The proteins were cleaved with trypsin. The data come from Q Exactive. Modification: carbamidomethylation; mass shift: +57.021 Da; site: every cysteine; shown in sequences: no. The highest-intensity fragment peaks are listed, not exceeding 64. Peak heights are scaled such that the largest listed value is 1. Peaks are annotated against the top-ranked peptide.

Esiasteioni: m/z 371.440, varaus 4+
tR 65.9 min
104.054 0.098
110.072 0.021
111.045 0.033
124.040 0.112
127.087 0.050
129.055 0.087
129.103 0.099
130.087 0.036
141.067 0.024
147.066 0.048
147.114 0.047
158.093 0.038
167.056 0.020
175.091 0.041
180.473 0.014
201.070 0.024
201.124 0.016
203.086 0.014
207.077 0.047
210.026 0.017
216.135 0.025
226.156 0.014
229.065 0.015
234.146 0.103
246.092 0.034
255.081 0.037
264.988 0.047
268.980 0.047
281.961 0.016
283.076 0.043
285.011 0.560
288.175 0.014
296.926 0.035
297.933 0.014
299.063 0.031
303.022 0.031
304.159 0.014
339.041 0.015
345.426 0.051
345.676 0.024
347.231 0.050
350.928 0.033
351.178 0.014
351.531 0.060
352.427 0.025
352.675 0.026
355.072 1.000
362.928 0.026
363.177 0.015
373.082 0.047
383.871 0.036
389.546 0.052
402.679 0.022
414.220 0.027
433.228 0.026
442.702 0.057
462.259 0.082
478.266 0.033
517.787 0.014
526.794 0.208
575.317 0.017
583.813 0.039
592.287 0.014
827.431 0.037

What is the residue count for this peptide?
13 residues in total.

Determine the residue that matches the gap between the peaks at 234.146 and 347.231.
Peak-to-peak difference 113.085; matches leucine or isoleucine (L/I), residue mass 113.084.

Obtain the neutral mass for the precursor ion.
Using (m/z − 1.00728) × 4, the mass is 1481.731 Da.

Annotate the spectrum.
147.114 y1
234.146 y2
347.231 y3
462.259 y4
288.175 y5++
827.431 y7
414.220 y7++
478.266 y8++
526.794 y9++
351.531 y9+++
583.813 y10++
389.546 y10+++
433.228 y11+++
129.103 y1-H2O
130.087 y1-NH3
216.135 y2-H2O
517.787 y9-H2O++
158.093 a2
104.054 immonium M
110.072 immonium H

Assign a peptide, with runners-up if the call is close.
NAMNPKDHIDLSK 99%